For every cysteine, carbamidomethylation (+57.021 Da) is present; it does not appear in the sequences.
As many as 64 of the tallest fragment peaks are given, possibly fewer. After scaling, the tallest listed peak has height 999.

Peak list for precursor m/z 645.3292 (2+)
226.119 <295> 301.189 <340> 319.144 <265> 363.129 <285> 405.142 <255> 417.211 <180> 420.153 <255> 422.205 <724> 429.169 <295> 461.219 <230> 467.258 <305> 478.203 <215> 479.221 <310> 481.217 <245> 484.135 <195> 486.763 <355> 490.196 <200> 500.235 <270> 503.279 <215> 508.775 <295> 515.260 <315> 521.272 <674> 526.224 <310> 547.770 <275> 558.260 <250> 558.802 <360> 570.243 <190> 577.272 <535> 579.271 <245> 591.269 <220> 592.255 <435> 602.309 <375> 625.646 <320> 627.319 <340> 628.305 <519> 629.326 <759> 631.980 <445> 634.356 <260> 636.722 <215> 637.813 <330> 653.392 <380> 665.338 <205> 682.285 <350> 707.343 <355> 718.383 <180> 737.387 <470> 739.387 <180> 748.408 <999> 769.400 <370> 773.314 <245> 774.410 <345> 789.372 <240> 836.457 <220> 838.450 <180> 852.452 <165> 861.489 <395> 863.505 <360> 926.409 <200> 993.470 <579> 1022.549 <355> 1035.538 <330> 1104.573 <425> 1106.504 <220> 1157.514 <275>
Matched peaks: 422.205: y(4)+, 521.272: y(5)+ +V, 634.356: y(6)+ +L, 748.408: y(7)+ +N, 861.489: y(8)+ +L, 1104.573: y(10)+ +DQ, 429.169: b(4)+, 486.763: y(9)-NH3++
ID: NADQLNLVGM(+15.99)AK (very high, 99%)
Theoretical neutral mass: 1288.6445 Da; Precursor error: -0.5 ppm; Explained intensity: 20%; Bonds covered: 6 of 11; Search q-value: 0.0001; Measured neutral mass: 1288.644 Da; Residues the ladder does not order: N1-A2, D3-Q4, G9-K12

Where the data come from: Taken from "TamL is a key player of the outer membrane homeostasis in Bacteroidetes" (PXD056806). The sample material stems from Flavobacterium johnsoniae. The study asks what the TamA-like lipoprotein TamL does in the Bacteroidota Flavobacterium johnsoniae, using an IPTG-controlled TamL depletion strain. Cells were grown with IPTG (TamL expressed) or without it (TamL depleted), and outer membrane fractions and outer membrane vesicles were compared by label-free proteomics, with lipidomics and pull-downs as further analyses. Sample conditions: medium: CYE medium. The digestion used trypsin. Data acquired on timsTOF Pro.